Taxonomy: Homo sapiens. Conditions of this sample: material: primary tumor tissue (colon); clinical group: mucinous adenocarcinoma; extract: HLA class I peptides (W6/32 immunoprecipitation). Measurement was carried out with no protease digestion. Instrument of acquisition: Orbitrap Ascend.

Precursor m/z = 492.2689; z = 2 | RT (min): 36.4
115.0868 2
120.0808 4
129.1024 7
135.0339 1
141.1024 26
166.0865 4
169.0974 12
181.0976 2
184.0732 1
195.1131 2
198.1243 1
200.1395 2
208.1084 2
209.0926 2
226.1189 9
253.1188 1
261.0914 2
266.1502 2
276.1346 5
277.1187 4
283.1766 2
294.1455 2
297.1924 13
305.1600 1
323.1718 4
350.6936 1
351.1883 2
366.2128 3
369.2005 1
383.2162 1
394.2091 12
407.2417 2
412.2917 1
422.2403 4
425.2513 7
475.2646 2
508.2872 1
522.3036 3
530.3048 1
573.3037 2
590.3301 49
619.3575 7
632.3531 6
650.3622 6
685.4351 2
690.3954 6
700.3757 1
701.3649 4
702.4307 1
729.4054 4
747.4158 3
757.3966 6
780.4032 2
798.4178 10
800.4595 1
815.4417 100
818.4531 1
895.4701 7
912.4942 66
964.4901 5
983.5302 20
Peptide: APPQPAKQF
Certainty: high
Formula: C46H70N12O12 | Matched intensity: 86% | Backbone bonds with an ion: 7 of 8 | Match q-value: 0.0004 | From protein: Calcipressin-2 (RCAN2, Q14206) | Protein positions: 101-109 | Taxon: Homo sapiens | Measured neutral mass: 982.523 Da | Order not fixed by the main ion series: P5-A6
Explained peaks: y1 166.0865, y2 294.1455, y3 422.2403, y5 590.3301, y7 815.4417, y8 912.4942, b2 169.0974, b3 266.1502, b4 394.2091, b7 690.3954, b8 818.4531, y2-H2O 276.1346, y2-NH3 277.1187, y4-H2O 475.2646, y5-NH3 573.3037, y6-NH3 701.3649, y6-NH3²⁺ 351.1883, y7-NH3 798.4178, y8-NH3 895.4701, a2 141.1024, a4 366.2128, p 983.5302, int. PP 195.1131, int. PQ-CO 198.1243, int. AK 200.1395, int. PQ 226.1189, int. PAK 297.1924, int. PPQ 323.1718, int. QPAK 425.2513, int. PQPAK 522.3036, int. PPQPAK 619.3575, int. PQPAKQ 650.3622, immonium F 120.0808